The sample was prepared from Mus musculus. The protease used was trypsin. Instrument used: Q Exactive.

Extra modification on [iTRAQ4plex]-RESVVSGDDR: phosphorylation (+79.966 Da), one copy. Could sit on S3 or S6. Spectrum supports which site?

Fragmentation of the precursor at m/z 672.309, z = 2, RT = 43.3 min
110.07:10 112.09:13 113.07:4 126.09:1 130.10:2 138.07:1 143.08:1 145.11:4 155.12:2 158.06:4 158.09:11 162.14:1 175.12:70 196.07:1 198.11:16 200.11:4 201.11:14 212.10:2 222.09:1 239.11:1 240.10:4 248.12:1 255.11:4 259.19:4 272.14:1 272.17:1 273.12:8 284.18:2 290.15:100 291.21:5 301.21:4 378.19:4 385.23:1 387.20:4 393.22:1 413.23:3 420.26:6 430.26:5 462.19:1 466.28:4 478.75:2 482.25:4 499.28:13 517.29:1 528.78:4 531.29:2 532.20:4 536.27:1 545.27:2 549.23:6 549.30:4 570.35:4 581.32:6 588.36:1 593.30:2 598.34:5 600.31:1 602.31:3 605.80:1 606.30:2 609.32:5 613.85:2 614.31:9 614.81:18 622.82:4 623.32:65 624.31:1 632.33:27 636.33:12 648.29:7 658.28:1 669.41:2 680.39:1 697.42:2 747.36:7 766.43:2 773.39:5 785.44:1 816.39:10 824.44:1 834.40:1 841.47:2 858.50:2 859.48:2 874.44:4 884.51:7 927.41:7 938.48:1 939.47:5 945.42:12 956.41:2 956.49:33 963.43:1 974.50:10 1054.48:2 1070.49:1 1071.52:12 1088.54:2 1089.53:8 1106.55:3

Site assignment: S3 ([iTRAQ4plex]-RES[Phospho]VVSGDDR). Checked against y5 at 549.23, y6 at 648.29 and y7 at 747.36: S3 fits, no fit for S6.

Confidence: 0.99
Ions assigned: {"175.12": "y1", "290.15": "y2", "462.19": "y4", "549.23": "y5", "648.29": "y6", "747.36": "y7", "301.21": "b1", "430.26": "b2", "158.09": "y1-NH3", "272.14": "y2-H2O", "273.12": "y2-NH3", "532.20": "y5-NH3", "816.39": "y8-H3PO4", "945.42": "y9-H3PO4", "413.23": "b2-NH3", "499.28": "b3-H3PO4", "598.34": "b4-H3PO4", "697.42": "b5-H3PO4", "841.47": "b7-H3PO4", "956.49": "b8-H3PO4", "478.75": "b8-H3PO4^2", "1071.52": "b9-H3PO4", "536.27": "b9-H3PO4^2", "623.32": "parent-H3PO4^2", "112.09": "immonium R-NH3", "145.11": "cleaved tag"}